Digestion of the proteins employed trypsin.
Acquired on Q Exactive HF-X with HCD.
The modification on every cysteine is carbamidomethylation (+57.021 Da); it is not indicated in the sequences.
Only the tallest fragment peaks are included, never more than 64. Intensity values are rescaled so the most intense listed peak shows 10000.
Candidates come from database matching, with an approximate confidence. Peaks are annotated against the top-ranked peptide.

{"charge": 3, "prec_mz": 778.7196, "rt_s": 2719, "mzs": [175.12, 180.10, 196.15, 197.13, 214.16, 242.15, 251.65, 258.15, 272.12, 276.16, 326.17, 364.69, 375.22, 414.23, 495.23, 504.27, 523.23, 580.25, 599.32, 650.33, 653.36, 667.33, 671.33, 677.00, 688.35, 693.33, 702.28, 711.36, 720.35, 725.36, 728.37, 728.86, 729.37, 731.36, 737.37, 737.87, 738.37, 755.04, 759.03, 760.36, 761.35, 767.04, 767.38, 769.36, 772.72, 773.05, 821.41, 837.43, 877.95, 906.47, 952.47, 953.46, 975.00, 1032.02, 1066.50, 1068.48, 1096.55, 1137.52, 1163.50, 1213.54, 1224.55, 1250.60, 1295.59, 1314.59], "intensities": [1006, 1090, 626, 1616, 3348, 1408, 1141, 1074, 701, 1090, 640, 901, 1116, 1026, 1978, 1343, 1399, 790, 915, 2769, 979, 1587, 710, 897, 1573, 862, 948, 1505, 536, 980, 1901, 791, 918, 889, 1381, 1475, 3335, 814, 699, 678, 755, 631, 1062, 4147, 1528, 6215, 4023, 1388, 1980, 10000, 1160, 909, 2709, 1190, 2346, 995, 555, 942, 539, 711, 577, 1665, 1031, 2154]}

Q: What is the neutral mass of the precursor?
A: Subtract 1.00728 from the m/z and multiply the result by 3: 2333.137 Da.

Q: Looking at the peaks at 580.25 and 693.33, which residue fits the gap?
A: The difference is 113.08, which corresponds to leucine or isoleucine (L/I), residue mass 113.08.

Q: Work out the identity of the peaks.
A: 906.47 y16++ | 773.05 precursor-NH3+++ | 821.41 y14++ | 975.00 y17++ | 877.95 y15++ | 495.23 a5 | 728.37 y6 | 1250.60 b12 | 197.13 int. VP | 688.35 y18+++ | 772.72 precursor-H2O+++ | 711.36 y6-NH3 | 523.23 b5 | 1032.02 y18++ | 251.65 y4++ | 258.15 int. GIS | 414.23 y7++ | 175.12 y1 | 1137.52 b11 | 599.32 y10++ | 364.69 y6++ | 731.36 y19+++ | 693.33 b7 | 755.04 y20+++ | 580.25 b6 | 272.12 b3 | 326.17 int. EVP | 1096.55 y19++

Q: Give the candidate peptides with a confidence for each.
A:
1. AAENHGISVEELQEVPEGNRR (prob. 0.99)
Probable co-eluting peptide: QITM(ox)NDVAYEVEK [z=2] - 242.15 b2 | 276.16 y2 | 375.22 y3 | 504.27 y4 | 667.33 y5 | 738.37 y6 | 837.43 y7 | 952.47 y8 | 1066.50 y9 | 1213.54 y10 | 1314.59 y11